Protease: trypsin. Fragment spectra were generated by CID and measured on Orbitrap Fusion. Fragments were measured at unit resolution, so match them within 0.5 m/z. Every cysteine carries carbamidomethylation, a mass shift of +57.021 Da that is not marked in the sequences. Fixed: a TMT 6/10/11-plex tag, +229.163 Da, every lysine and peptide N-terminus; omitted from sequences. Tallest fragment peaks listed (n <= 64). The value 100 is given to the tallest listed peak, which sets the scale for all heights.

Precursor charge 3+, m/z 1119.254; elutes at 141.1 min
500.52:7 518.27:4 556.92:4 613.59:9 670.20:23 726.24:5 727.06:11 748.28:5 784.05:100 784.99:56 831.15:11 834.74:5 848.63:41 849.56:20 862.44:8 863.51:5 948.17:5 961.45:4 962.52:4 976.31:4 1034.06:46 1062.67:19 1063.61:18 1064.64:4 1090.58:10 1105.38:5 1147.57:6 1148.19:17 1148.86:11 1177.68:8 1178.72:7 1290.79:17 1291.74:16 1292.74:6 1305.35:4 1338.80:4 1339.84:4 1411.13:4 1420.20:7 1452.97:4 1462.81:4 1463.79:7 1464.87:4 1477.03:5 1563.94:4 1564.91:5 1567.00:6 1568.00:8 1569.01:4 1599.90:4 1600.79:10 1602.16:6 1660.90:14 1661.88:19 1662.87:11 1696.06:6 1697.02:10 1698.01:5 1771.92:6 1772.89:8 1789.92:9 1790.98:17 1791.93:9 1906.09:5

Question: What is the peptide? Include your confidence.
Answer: AMANRPELLLLDEPTGDLDTVNTEIVMR [firm]

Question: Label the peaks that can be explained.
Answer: 518.27: y4 | 556.92: b8 2+ | 613.59: b9 2+ | 670.20: b10 2+ | 784.05: b12 2+ | 831.15: y15 2+ | 848.63: b13 2+ | 862.44: y7 | 863.51: y7 13C | 961.45: y8 | 976.31: b16 2+ | 1062.67: y9 | 1090.58: b18 2+ | 1147.57: b19 2+ | 1177.68: y10 | 1178.72: y10 13C | 1290.79: y11 | 1291.74: y11 13C | 1338.80: b10 | 1339.84: b10 13C | 1563.94: y14 | 1567.00: b12 | 1568.00: b12 13C | 1660.90: y15 | 1696.06: b13 | 1771.92: y16-H2O | 1772.89: y16-NH3 | 1789.92: y16

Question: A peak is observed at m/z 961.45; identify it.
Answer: The peak at m/z 961.45 is assigned to y8, which represents the last 8 residues (VNTEIVMR), charge 1+.

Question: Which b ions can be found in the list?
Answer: b8, b9, b10, b12, b13, b16, b18 and b19.